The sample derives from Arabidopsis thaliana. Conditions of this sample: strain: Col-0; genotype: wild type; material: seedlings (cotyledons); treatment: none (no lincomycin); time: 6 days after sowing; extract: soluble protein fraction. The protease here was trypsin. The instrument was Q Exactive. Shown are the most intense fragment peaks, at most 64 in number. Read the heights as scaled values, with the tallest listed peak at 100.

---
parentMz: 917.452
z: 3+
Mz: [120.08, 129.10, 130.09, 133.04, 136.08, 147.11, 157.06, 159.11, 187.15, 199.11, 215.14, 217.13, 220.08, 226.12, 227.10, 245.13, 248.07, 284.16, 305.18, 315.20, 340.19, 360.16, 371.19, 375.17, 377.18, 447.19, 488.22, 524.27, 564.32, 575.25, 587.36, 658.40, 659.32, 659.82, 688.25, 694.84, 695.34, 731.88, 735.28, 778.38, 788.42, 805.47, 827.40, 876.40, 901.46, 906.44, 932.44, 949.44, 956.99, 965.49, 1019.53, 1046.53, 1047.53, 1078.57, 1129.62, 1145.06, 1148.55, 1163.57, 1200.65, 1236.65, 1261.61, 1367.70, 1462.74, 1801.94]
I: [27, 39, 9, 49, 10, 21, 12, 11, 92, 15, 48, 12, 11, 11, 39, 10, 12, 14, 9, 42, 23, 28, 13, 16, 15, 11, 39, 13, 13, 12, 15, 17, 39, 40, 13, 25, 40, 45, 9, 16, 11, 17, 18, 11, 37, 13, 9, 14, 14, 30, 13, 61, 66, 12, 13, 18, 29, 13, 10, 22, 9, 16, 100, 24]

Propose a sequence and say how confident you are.
  TLC(cam)SPFDQPELPEGTLC(cam)FASGKPAK, probability 0.99

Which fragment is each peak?
120.08 imm. F
129.10 y1-18
130.09 y1-17
133.04 imm. C(cam)
147.11 y1
187.15 a2
199.11 internal-PE-28
215.14 b2
217.13 internal-PF-28
220.08 internal-C(cam)S-28
226.12 internal-QP
227.10 internal-PE
245.13 internal-PF
248.07 internal-C(cam)S
315.20 y3
340.19 internal-PEL
360.16 internal-PFD
375.17 b3
447.19 internal-SPFD
488.22 internal-PFDQ
587.36 y6
658.40 y7
731.88 y14^2+
788.42 y15^2+
805.47 y8
901.46 y17^2+
956.99 y18-17^2+
965.49 y9
1078.57 y10
1145.06 y21^2+
1236.65 y12
1462.74 y14
1801.94 y17

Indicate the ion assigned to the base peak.
Peak at m/z 1462.74, assigned y14: the last 14 residues (PEGTLCFASGKPAK), charge 1+.

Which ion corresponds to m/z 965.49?
That peak, m/z 965.49, is y9: the last 9 residues (CFASGKPAK), charge 1+.